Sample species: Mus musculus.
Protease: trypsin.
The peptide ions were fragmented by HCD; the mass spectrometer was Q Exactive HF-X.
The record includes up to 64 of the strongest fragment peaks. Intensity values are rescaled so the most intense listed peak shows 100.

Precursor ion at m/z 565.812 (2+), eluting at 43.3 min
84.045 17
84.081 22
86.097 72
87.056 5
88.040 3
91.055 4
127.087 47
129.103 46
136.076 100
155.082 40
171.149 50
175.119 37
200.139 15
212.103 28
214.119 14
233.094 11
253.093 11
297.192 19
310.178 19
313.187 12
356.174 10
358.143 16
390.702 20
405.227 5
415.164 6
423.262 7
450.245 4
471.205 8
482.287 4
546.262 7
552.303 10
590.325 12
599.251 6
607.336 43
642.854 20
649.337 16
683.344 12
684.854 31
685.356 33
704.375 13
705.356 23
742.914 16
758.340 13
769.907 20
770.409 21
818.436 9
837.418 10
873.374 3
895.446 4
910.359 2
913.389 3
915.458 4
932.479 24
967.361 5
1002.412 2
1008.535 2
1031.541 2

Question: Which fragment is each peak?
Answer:
mz,ion
86.097,imm L/I
171.149,a2
175.119,y1
932.479,y8
705.356,y6
590.325,y5
313.187,b3
818.436,y7
87.056,imm N
915.458,y8-NH3
88.040,imm D
1031.541,y9

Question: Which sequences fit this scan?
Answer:
- VVNIDTNSLR, 99%
Likely also present: AFHDQEGAGPMEIYK [z=3] - y2 310.178, b3 356.174, y3 423.262, y4 552.303, y5 683.344, y7 837.418